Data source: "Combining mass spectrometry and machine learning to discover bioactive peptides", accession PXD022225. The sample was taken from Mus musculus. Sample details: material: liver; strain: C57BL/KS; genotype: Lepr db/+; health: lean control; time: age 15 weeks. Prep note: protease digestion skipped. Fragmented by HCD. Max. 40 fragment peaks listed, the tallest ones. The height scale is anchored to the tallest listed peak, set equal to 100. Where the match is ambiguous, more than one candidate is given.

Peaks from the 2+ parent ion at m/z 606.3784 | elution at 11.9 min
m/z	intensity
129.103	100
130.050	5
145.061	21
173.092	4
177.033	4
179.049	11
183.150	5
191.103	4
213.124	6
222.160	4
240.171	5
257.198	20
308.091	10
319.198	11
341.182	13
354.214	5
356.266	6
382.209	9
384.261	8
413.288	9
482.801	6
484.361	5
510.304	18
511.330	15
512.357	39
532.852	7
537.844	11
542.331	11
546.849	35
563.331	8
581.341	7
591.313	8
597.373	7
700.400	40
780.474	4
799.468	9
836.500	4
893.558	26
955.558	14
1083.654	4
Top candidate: KKGVVPGGGLKAT
P(correct): 99%
Close rivals: none
Chemical formula: C54H98N16O15
Mass error: +2.1 ppm
Bonds covered: 8 of 12
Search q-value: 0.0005
Neutral mass: 1210.742 Da
Order not fixed by the main ion series: G3-V4, P6-G9
Interpreted peaks: 191.103 y2, 319.198 y3, 700.400 y8, 799.468 y9, 955.558 y11, 1083.654 y12, 542.331 y12 2+, 257.198 b2, 413.288 b4, 512.357 b5, 780.474 b9, 893.558 b10, 511.330 b11 2+, 546.849 b12 2+, 173.092 y2-H2O, 240.171 b2-NH3, 537.844 b12-H2O 2+, 484.361 a5, 597.373 prec-H2O 2+, 382.209 int. PGGGL, 384.261 int. KGVV, 510.304 int. PGGGLK